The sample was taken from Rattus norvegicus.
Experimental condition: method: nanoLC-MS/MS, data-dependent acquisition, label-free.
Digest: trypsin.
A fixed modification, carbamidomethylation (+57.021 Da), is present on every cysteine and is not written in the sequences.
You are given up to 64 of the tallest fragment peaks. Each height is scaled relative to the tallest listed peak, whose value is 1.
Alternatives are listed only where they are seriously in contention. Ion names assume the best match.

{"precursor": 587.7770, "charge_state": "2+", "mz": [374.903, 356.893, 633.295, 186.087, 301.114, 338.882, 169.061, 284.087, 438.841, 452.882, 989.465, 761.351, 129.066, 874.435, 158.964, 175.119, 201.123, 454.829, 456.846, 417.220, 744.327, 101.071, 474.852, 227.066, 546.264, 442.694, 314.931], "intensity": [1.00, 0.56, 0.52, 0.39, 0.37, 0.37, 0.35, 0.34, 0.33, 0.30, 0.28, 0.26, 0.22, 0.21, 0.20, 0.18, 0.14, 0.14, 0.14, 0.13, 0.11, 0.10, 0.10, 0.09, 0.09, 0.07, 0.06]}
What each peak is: y1 +R 175.119, y3 +NQ 417.220, y4 +E 546.264, y5 +S 633.295, y6 +Q 761.351, y7 +L 874.435, y8 +D 989.465, b2 +GQ 186.087, b3 +D 301.114, y6-NH3 744.327, b2-NH3 169.061, b3-NH3 284.087, imm(Q) 101.071
Top candidate: GQDLQSENQR 99%
Modified residues: none | Formula: C45H75N17O20 | Calculated mass: 1173.5374 Da | Precursor error: +1.7 ppm | Share of listed intensity explained: 47% | Source protein: Lipoprotein(a) like 2, pseudogene (Lpal2, D3ZVB6) | Taxon: Rattus norvegicus